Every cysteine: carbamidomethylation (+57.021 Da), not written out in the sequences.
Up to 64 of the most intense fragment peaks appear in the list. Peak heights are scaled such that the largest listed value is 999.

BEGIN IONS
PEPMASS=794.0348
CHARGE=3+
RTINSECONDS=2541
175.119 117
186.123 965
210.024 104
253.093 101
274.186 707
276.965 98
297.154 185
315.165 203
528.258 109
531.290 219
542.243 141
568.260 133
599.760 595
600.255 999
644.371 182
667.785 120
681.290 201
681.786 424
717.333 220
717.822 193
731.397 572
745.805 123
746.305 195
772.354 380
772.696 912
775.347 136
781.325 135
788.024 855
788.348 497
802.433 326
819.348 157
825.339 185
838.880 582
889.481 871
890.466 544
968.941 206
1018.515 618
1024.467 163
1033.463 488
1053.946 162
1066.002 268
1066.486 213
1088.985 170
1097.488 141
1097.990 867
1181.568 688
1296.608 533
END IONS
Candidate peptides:
1. GKEEM[Oxidation]LN[Deamidated]QHDYESASLQEVR 0.80
2. GKEEM[Oxidation]LNQ[Deamidated]HDYESASLQEVR 0.10
Protein: Alpha-actinin-3 (Actn3, O88990)
Position in protein: 425-444
Neutral mass: 2379.083 Da
Peak assignments (first sequence):
175.119 y1 +R
274.186 y2 +V
531.290 y4 +QE
644.371 y5 +L
731.397 y6 +S
802.433 y7 +A
889.481 y8 +S
1018.515 y9 +E
1181.568 y10 +Y
1296.608 y11 +D
717.333 y12++ +H
838.880 y14++ +N[Deamidated]Q
968.941 y16++ +M[Oxidation]L
1033.463 y17++ +E
1097.990 y18++ +E
186.123 b2 +GK
315.165 b3 +E
819.348 b7
600.255 b10++ +QHD
681.786 b11++ +Y
746.305 b12++ +E
825.339 b14++ +SA
1053.946 b18++
772.354 y13-H2O++
1024.467 y17-H2O++
1088.985 y18-H2O++
297.154 b3-H2O
772.696 parent-CH4SO+++
788.024 parent-H2O+++
788.348 parent-NH3+++
253.093 int. HD

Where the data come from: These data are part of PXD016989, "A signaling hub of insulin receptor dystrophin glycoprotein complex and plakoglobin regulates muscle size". organism=Mus musculus. The study asks how plakoglobin, the dystrophin glycoprotein complex and the insulin receptor form a signaling assembly that controls mouse skeletal muscle size. Plakoglobin-containing protein complexes from mouse muscle were purified by chromatography (gel filtration, anion exchange or 6His-plakoglobin pull-down), separated by SDS-PAGE and identified by mass spectrometry. Conditions of this sample: extract: anion exchange (Resource Q) protein complex fraction, SDS-PAGE lane in-gel digest. Digest: trypsin. Instrument: Q Exactive (fragmentation by HCD).